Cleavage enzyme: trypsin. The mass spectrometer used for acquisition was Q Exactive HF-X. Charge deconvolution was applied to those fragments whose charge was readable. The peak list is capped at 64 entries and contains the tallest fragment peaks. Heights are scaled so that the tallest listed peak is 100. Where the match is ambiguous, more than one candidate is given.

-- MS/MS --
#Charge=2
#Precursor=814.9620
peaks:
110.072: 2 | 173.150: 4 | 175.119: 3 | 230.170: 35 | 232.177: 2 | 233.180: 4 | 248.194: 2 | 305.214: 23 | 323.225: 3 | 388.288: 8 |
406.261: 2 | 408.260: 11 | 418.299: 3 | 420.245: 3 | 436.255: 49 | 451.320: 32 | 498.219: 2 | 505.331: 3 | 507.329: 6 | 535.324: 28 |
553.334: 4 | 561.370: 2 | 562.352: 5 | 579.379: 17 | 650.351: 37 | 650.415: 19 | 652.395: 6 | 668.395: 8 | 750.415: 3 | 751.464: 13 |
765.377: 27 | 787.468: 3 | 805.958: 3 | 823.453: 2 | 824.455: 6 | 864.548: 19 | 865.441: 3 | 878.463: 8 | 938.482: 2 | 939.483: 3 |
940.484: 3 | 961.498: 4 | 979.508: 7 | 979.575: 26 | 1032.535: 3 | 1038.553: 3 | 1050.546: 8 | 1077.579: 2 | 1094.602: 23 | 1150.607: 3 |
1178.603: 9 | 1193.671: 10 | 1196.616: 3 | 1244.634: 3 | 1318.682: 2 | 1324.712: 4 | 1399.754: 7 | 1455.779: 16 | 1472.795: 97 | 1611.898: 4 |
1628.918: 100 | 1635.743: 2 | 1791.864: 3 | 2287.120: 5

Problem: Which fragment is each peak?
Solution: 305.214: whole tag | 408.260: a1 | 436.255: b1 | 451.320: y1 | 507.329: a2 | 535.324: b2 | 561.370: y2-H2O | 562.352: y2-NH3 | 579.379: y2 | 650.351: b3 | 650.415: y3 | 751.464: y4 | 765.377: b4 | 805.958: precursor-H2O++ | 864.548: y5 | 878.463: b5 | 961.498: b6-H2O | 979.508: b6 | 979.575: y6 | 1032.535: b7-H2O | 1050.546: b7 | 1077.579: y7-NH3 | 1094.602: y7 | 1150.607: a8 | 1178.603: b8 | 1193.671: y8 | 1628.918: precursor

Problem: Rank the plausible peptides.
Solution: (+304.21)-MVN(+0.98)DLTAQK(+304.21)
Reliability: firm, 99%
Lower-ranked matches: n/a

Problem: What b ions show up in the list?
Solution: b1, b2, b3, b4, b5, b6, b7 and b8.

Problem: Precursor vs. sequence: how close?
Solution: Expected m/z 814.9623; deviation -0.4 ppm.

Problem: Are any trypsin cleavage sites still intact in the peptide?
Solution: No site was missed.

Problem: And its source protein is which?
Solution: Myosin heavy chain, cardiac muscle isoform isoform X3 (LOC103050634, A0A9F2QWV4), residues 1359 to 1367.